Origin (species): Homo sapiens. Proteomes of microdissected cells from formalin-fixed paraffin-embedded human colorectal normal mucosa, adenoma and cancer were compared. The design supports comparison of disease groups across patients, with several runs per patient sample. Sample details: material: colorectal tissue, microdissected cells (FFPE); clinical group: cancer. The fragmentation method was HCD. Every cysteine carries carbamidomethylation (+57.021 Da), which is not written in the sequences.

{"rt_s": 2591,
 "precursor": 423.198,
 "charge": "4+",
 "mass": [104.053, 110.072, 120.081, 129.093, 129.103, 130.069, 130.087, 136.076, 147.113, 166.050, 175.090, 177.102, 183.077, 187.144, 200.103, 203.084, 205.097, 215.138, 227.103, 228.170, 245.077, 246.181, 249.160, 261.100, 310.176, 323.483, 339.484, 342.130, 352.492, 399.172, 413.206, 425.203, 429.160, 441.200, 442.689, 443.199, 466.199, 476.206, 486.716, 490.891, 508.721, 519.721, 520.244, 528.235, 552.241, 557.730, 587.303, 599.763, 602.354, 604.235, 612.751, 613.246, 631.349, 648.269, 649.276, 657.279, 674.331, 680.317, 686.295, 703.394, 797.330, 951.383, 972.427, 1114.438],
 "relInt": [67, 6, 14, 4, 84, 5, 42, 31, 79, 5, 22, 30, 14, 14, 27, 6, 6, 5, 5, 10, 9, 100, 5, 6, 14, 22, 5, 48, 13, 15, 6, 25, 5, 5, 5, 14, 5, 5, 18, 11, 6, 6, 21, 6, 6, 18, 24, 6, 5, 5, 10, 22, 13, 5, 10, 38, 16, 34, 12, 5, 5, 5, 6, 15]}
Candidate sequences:
1) MAQYNRHDSPEDVK [0.99]
Mods: none; Elemental formula: C70H108N22O25S; Theoretical neutral mass: 1688.7577 Da; Intensity explained: 60%; From protein: Stress-induced-phosphoprotein 1 (STIP1, P31948); Protein positions: 473-486; Species: Homo sapiens; Neutral mass: 1688.763 Da; Stretches of unproven order: Y4-D8, P10-D12
Ions assigned:
m/z 104.053: imm(M)
m/z 110.072: imm(H)
m/z 129.103: y(1)-H2O
m/z 130.087: y(1)-NH3
m/z 136.076: imm(Y)
m/z 147.113: y(1)
m/z 175.090: a(2)
m/z 200.103: internal-AQ
m/z 203.084: b(2)
m/z 227.103: internal-PE
m/z 228.170: y(2)-H2O
m/z 245.077: internal-ED
m/z 246.181: y(2)
m/z 339.484: b(8)^3
m/z 342.130: internal-PED
m/z 429.160: internal-DSPE
m/z 441.200: internal-PEDV
m/z 442.689: b(7)-NH3^2
m/z 508.721: b(8)^2
m/z 520.244: y(13)^3
m/z 552.241: b(9)^2
m/z 587.303: y(5)
m/z 674.331: y(6)
m/z 680.317: y(11)^2